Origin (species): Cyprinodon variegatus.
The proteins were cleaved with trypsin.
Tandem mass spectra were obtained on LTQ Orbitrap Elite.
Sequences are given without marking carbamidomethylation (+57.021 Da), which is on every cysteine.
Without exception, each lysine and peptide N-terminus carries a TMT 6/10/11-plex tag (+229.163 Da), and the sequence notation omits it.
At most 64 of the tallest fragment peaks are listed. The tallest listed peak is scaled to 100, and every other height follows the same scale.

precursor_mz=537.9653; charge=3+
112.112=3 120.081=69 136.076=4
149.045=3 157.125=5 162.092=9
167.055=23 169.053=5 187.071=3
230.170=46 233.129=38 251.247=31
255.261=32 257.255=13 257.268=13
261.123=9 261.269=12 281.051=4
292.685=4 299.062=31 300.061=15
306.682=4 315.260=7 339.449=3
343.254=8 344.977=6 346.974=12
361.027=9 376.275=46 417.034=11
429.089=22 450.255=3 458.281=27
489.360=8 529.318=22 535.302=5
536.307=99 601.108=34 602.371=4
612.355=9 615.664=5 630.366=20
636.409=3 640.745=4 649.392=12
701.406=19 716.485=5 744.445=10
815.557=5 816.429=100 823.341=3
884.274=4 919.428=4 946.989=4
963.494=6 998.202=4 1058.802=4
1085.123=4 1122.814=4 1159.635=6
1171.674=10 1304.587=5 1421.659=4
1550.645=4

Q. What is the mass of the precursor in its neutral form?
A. In daltons, 1610.874, from (m/z − 1.00728) × 3.

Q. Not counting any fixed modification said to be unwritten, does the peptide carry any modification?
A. None to report.

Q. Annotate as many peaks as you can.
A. 376.275 y(1) +K | 536.307 y(2) +C | 649.392 y(3) +I | 343.254 b(1) +I | 458.281 b(2) +D | 529.318 b(3) +A | 630.366 b(4) +T | 701.406 b(5) +A | 816.429 b(6) +D | 963.494 b(7) +F | 612.355 b(4)-H2O | 315.260 a(1) | 602.371 a(4) | 187.071 internal DA | 120.081 imm(F) | 230.170 tag ion

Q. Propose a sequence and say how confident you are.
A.
  IDATADFICK, probability 99%

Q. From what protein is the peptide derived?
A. ATP-citrate synthase (A0A3Q2CBX8), residues 221 to 230 (other genes whose proteins hold it: 1).